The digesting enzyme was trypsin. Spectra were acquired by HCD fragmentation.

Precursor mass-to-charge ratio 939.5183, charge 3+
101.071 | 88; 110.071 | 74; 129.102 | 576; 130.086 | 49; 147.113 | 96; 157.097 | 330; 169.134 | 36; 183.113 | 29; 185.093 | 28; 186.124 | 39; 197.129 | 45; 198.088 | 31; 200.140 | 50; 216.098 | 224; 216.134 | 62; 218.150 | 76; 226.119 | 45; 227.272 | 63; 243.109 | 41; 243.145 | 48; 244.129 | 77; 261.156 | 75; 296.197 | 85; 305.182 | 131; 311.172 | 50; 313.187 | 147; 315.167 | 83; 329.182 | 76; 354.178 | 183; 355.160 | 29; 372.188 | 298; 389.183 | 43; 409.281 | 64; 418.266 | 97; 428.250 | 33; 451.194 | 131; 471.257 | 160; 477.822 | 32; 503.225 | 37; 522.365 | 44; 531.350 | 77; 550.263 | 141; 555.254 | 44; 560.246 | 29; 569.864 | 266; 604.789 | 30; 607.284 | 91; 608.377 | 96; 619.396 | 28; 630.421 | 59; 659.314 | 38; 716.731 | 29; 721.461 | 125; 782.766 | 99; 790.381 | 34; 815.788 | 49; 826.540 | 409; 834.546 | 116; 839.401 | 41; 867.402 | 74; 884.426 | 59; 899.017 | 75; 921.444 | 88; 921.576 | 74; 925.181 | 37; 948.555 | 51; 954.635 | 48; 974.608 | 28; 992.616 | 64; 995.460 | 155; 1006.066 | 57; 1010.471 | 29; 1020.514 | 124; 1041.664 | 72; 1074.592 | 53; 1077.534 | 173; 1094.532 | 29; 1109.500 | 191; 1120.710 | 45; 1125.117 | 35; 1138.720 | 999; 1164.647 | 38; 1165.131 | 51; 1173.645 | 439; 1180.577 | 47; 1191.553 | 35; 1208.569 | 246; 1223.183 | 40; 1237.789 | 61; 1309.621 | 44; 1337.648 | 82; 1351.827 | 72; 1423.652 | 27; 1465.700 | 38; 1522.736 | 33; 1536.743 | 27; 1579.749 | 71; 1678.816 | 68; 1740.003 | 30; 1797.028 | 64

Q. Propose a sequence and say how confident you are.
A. (carb)-ISQVPTHDVGPYQNVPSKPVVILSAK
Reliability: highly likely, 85%

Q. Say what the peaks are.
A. y11 1138.72, a1 129.10, y22++ 1173.65, y8 826.54, b1 157.10, b3 372.19, y11++ 569.86, SQ internal 216.10, b3-H2O 354.18, b10 1077.53, b4 471.26, PSK internal 313.19, PTHDV internal 550.26, PTHD internal 451.19, y3 305.18, b9 1020.51, y4 418.27, PSKPVV internal 608.38, y1 147.11, PTHDVG internal 607.28, b8 921.44, Q immonium 101.07, PVV internal 296.20, SQV internal 315.17, b12 1337.65, y5 531.35, b2 244.13, y2 218.15, y17++ 899.02, H immonium 110.07, y13 1351.83, y10 1041.66, b14 1579.75, b15 1678.82, PVVI internal 409.28, y17 1797.03, a2 216.13, y12 1237.79, y6 630.42, y19++ 1006.07, y20++ 1074.59, y22-NH3++ 1165.13, y18++ 948.56, NVP internal 311.17, y2-H2O 200.14, y1-NH3 130.09, y23+++ 815.79, y9 954.64, VP internal 197.13, y11-H2O 1120.71, b2-H2O 226.12, PVVIL internal 522.37, PYQ internal 389.18, QN internal 243.11, y23++ 1223.18, y22-H2O++ 1164.65, b13 1465.70, PYQN internal 503.23, VP-CO internal 169.13, y21++ 1125.12, b14++ 790.38, y9++ 477.82, SQ-H2O internal 198.09, y16 1740.00, b3-NH3 355.16, y12++ 619.40, PS internal 185.09